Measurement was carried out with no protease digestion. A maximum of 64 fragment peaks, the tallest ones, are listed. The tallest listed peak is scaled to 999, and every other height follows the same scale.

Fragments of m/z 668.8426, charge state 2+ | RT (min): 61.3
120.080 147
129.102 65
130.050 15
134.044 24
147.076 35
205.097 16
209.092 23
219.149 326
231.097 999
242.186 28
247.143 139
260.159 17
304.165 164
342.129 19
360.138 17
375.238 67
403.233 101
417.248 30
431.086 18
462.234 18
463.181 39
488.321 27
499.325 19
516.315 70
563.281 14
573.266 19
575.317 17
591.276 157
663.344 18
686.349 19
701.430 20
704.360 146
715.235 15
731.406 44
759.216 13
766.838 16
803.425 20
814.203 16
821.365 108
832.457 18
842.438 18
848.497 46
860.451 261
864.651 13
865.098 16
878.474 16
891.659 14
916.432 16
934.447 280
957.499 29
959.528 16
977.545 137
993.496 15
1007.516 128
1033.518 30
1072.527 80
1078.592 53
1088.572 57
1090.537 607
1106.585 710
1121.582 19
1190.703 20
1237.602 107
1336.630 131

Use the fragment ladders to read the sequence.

The precursor ion at m/z 668.8426 carries charge 2+, so its neutral mass is 1335.671 Da.

The y ions, taken from the C-terminus, build up from water plus a proton (19.018):
y1 134.044: +115.026 = D
y2 231.097: +97.053 = P
y3 360.138: +129.041 = E
y? 821.365: +461.227 = an unread stretch
y? 934.447: +113.082 = L/I
y? 1033.518: +99.071 = V
y? 1090.537: +57.019 = G
y? 1237.602: +147.065 = F
What is left from the last y ion to MH+: 99.08 = V

b series | from N-terminus | start H+ (1.007):
b2 247.143: +246.136 = a gap that may be F + V (this step gives no order)
b3 304.165: +57.022 = G
b4 403.233: +99.068 = V
b5 516.315: +113.082 = L/I
b7 701.430: +185.115 = a gap that may be G + K (this step gives no order)
b8 848.497: +147.067 = F
b9 977.545: +129.048 = E
b10 1106.585: +129.040 = E
Spacing between the final b ion and MH+ minus water: 212.08 = a gap that may be D + P (this step gives no order)

The steps fix VFGVL[185.115]FEEPD, where a mass stands for residues that they leave open. Any L could be I.

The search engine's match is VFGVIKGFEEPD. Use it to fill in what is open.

Gap 185.115 -> KG (185.116)
The peptide's calculated mass is 1335.671 Da.

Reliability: 99%
Fragment assignments: y1 at 134.044 | y2 at 231.097 | y3 at 360.138 | y7 at 821.365 | y8 at 934.447 | y9 at 1033.518 | y10 at 1090.537 | y11 at 1237.602 | b2 at 247.143 | b3 at 304.165 | b4 at 403.233 | b5 at 516.315 | b7 at 701.430 | b8 at 848.497 | b9 at 977.545 | b10 at 1106.585 | y3-H2O at 342.129 | y8-H2O at 916.432 | y10-H2O at 1072.527 | b9-H2O at 959.528 | b10-H2O at 1088.572 | a2 at 219.149 | a4 at 375.238 | a5 at 488.321 | a10 at 1078.592 | FG internal at 205.097 | IK internal at 242.186 | FGVI internal at 417.248 | KGFE internal at 462.234 | GFEE internal at 463.181 | imm. F at 120.080